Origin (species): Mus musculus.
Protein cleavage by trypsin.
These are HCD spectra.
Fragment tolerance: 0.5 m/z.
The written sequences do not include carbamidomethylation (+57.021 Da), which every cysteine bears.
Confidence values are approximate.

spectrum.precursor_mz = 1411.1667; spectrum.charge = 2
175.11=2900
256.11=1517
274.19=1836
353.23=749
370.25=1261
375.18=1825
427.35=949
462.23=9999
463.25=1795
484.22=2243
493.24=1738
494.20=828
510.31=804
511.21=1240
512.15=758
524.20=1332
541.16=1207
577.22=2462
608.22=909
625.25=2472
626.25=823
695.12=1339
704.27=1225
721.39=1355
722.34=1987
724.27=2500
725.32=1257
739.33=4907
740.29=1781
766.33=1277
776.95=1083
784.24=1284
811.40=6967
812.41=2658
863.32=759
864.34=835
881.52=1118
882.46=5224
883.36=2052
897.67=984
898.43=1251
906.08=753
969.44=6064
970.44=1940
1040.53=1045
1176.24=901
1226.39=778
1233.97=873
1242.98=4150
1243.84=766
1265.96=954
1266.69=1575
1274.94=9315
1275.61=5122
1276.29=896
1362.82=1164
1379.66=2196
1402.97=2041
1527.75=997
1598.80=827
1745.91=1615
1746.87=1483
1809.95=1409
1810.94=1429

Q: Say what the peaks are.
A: 175.11 -> y1 | 256.11 -> b2-H2O | 274.19 -> y2 or b2 | 353.23 -> b3-H2O | 375.18 -> y3 | 462.23 -> y4 | 463.25 -> y4 iso1 | 511.21 -> b5-H2O | 577.22 -> y5 | 608.22 -> b6-H2O | 626.25 -> b6 | 724.27 -> y6 | 725.32 -> y6 iso1 | 766.33 -> b8-H2O | 784.24 -> b8 | 811.40 -> y7 | 812.41 -> y7 iso1 | 864.34 -> y8-H2O | 882.46 -> y8 | 883.36 -> y8 iso1 | 898.43 -> b9 | 969.44 -> y9 | 970.44 -> y9 iso1 | 1040.53 -> y10 | 1226.39 -> y24^2+ | 1274.94 -> y25^2+ | 1527.75 -> y14 | 1598.80 -> y15 | 1809.95 -> y17 | 1810.94 -> y17 iso1

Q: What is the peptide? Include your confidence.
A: WSPTGPGTNNPNANLM(+15.99)LASASFDSTVR (very strong)

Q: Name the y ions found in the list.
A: y1, y3, y4, y5, y6, y7, y8, y9, y10, y14, y15, y17, y24 and y25.

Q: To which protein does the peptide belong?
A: F-box-like/WD repeat-containing protein TBL1XR1 (Tbl1xr1, Q8BHJ5), residues 399 to 425.